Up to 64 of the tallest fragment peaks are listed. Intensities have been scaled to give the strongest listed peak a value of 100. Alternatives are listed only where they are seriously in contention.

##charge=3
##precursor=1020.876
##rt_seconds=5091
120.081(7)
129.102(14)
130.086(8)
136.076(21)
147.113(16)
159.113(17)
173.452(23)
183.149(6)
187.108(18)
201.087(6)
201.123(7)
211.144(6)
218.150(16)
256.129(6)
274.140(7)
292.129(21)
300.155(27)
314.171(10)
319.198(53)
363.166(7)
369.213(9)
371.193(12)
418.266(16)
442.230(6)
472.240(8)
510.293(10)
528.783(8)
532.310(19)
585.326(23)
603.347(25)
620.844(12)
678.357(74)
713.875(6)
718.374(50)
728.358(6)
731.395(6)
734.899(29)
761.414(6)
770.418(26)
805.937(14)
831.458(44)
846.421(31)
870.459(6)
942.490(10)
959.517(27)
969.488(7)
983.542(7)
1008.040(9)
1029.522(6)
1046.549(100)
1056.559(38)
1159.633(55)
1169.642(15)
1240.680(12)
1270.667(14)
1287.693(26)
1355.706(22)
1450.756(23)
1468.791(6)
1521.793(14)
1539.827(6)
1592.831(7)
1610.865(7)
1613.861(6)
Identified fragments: y1+ 147.113; y2+ 218.150; y3+ 319.198; y4+ 418.266; y5+ 532.310; y6+ 603.347; y7+ 718.374; y8+ 831.458; y9+ 959.517; y10+ 1046.549; y11+ 1159.633; y12+ 1287.693; y13+ 1450.756; y14+ 1521.793; y15+ 1592.831; b2+ 187.108; b3+ 274.140; b7+ 731.395; b8+ 846.421; b9++ 472.240; b10+ 1056.559; b10++ 528.783; b11+ 1169.642; b11++ 585.326; b12+ 1240.680; b12++ 620.844; b13+ 1355.706; b13++ 678.357; b14+ 1468.791; b14++ 734.899; b15+ 1539.827; b15++ 770.418; b16+ 1610.865; b16++ 805.937; b19++ 1008.040; y1-H2O+ 129.102; y1-NH3+ 130.086; y2-NH3+ 201.123; y9-NH3+ 942.490; y10-NH3+ 1029.522; y12-NH3+ 1270.667; b3-H2O+ 256.129; b4-H2O+ 369.213; b15-H2O++ 761.414; a2+ 159.113; internal PI-CO 183.149; internal PI 211.144; internal YQ 292.129; internal LAD 300.155; internal AYQ 363.166; internal ADLA 371.193; internal PILAD 510.293; Imm-Y 136.076
Rank 1: SVSLSKEDPILADLAAYQLSQLDANVTAK
Certainty: 99%
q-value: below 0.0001
From protein: Tetratricopeptide repeat-like domain-containing protein (SMUL_0760, A0AA86AKB2)
Residues: 113-141
Organism: Sulfurospirillum multivorans
Neutral mass: 3059.606 Da

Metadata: Species listed for the study: Sulfurospirillum multivorans and Sulfurospirillum cavolei NBRC 109482. The sample: material: cells; extract: crude extract, short SDS gel cleanup. Peptides were generated by digestion with trypsin. Run on Orbitrap Fusion, fragmented with HCD.